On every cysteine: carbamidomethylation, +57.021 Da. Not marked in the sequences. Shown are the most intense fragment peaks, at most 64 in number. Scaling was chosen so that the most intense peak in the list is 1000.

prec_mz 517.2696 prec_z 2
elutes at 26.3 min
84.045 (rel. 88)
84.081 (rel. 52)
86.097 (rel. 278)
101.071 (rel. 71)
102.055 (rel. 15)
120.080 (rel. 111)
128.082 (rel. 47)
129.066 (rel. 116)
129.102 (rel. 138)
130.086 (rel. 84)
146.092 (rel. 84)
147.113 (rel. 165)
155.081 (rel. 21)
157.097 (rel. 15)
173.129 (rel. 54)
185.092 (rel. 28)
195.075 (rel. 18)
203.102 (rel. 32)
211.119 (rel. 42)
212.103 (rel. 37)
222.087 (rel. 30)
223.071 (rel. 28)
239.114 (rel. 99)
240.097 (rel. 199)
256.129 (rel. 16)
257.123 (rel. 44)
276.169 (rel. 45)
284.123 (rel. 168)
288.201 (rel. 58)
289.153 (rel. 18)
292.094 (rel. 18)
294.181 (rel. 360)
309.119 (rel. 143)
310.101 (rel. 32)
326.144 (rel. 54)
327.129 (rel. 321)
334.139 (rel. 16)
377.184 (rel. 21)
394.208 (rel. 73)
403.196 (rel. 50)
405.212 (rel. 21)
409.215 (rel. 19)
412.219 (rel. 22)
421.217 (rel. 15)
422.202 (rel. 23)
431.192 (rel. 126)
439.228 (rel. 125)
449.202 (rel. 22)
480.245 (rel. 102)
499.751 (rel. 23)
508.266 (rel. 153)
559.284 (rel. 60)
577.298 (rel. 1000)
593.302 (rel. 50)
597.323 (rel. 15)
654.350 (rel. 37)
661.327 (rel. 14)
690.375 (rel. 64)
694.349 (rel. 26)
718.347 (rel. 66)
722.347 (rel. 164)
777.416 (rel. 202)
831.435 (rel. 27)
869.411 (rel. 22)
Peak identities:
- 147.113: y1
- 294.181: y2
- 480.245: y4
- 577.298: y5
- 289.153: y5++
- 690.375: y6
- 777.416: y7
- 257.123: b2
- 129.102: y1-H2O
- 130.086: y1-NH3
- 276.169: y2-H2O
- 405.212: y3-H2O
- 559.284: y5-H2O
- 239.114: b2-H2O
- 240.097: b2-NH3
- 326.144: b3-H2O
- 327.129: b3-NH3
- 439.228: b4-H2O
- 593.302: b6-H2O
- 722.347: b7-H2O
- 869.411: b8-H2O
- 101.071: a1
- 508.266: prec-H2O++
- 155.081: internal PG
- 284.123: internal PGE
- 334.139: internal GEF
- 431.192: internal PGEF
- 84.045: imm E-H2O
- 84.081: imm K-NH3
- 86.097: imm L/I
- 102.055: imm E
- 120.080: imm F
Matches:
1. QQSLPGEFK: firm
Mods: none | Calculated monoisotopic mass: 1032.5240 Da | Error: +0.6 ppm | Bond coverage: 6 of 8 | Source protein: W2 domain-containing protein (SMACR_06459, A0A8S8ZMJ6) | Protein positions: 236-244 | Organism: Sordaria macrospora | Order taken from the database: G6-E7

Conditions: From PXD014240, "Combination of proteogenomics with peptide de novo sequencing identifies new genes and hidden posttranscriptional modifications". Source species: Sordaria macrospora. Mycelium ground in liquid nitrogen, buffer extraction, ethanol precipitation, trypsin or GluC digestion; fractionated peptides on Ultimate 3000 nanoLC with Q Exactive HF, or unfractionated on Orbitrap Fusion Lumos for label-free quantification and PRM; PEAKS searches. Sample conditions: strain: R19027 (wild type); genotype: wild type; genome: PRJNA391581; material: mycelium; time: 7 days; medium: BMM liquid medium; method: trypsin digestion, pH 8. For digestion, trypsin was used.